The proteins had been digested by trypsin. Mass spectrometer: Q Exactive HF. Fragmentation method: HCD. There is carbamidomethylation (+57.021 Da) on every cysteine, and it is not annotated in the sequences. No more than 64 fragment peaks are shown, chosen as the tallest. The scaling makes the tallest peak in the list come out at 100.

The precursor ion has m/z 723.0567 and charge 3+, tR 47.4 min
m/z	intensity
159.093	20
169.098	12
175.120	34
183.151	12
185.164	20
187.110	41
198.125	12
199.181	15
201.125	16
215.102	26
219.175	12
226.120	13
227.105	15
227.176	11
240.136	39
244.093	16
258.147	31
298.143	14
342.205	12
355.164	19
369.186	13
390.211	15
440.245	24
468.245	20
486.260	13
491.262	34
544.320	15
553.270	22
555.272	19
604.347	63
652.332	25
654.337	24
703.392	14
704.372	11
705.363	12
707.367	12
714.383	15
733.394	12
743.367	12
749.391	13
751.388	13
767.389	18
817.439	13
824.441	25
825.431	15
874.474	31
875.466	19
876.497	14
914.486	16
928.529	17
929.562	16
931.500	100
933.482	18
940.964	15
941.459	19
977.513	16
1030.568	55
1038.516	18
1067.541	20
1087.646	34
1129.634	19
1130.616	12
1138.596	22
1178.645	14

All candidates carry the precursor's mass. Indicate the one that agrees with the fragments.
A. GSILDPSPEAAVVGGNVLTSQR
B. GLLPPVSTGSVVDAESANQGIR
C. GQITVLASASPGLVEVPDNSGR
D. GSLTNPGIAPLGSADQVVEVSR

A fits best.

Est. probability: 0.99
Fragment matches:
175.12	y1
390.21	y3
491.26	y4
604.35	y5
817.44	y7
874.47	y8
931.50	y9
1030.57	y10
1129.63	y11
749.39	y15^2+
258.15	b3
486.26	b5
767.39	b8
1038.52	b11
914.49	y9-NH3
240.14	b3-H2O
468.25	b5-H2O
652.33	b7-H2O
199.18	internal IL-CO
201.13	internal SI
227.11	internal PE
227.18	internal IL
298.14	internal PEA
342.21	internal ILD